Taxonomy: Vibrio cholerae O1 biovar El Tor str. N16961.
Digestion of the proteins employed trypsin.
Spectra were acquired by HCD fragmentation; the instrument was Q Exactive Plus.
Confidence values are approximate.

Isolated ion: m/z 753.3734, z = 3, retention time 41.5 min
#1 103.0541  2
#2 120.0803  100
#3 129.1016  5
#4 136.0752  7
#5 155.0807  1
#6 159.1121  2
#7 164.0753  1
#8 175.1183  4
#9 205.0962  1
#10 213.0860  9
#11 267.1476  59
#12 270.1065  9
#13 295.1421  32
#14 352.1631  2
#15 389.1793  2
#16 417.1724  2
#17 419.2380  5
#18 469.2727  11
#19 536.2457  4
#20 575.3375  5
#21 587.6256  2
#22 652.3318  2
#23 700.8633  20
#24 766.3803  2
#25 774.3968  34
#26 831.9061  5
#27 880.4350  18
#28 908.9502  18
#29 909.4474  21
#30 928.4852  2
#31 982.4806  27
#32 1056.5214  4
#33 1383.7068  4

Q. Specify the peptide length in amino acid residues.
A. It has 18 residues.

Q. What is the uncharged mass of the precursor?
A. Mass (neutral) 2257.098 Da, computed as (m/z − 1.00728) × 3.

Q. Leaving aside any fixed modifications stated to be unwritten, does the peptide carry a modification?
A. No, none.

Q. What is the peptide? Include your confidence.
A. FFFGPDFPTEQLQERPFR
Match confidence: secure
Other contenders: none found

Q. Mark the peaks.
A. 120.0803: immonium F, 155.0807: int GP, 175.1183: y1, 205.0962: int FG, 213.0860: int PD, 267.1476: a2, 270.1065: int GPD, 295.1421: b2, 352.1631: int FFG, 417.1724: int FGPD, 419.2380: y3, 575.3375: y4, 652.3318: y10^2+, 700.8633: y11^2+, 774.3968: y12^2+, 831.9061: y13^2+, 880.4350: y14^2+, 908.9502: y15^2+, 909.4474: y15^2+ M+1, 928.4852: y7-NH3, 982.4806: y16^2+

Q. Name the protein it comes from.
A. peptidase Do (VC_0566, Q9KUF5), residues 73 to 90.

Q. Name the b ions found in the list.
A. b2.

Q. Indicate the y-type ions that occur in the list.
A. y1, y3, y4, y10, y11, y12, y13, y14, y15 and y16.